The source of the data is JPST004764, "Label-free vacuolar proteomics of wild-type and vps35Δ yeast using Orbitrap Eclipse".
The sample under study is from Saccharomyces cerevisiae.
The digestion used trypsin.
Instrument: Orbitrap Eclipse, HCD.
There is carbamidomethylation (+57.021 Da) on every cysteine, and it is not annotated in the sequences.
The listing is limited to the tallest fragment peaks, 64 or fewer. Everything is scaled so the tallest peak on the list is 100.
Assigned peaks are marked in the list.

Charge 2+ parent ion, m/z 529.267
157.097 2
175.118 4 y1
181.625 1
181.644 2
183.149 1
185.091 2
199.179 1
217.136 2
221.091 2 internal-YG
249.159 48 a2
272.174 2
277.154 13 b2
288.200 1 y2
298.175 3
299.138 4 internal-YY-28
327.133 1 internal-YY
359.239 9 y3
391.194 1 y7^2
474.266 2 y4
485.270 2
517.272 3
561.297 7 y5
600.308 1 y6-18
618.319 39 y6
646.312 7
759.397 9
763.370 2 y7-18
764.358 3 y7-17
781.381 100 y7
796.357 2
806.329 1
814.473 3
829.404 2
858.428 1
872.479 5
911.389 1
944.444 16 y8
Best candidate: LYYGSDALR
Chance of being right: 99%
Also possible: none found
Modified residues: none; Calculated mass: 1056.5240 Da; Matched intensity: 83%; Cleavages seen: 8 of 8; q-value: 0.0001; From protein: Actin-like protein ARP8 (ARP8, Q12386); Position in protein: 383-391; Taxon: Saccharomyces cerevisiae; Order taken from the database: none
Probable second peptide in the scan: SPLLEVQDR (2+, m/z 528.79): 185.091 b2 | 298.175 b3 | 517.272 y4 | 646.312 y5 | 759.397 y6 | 872.479 y7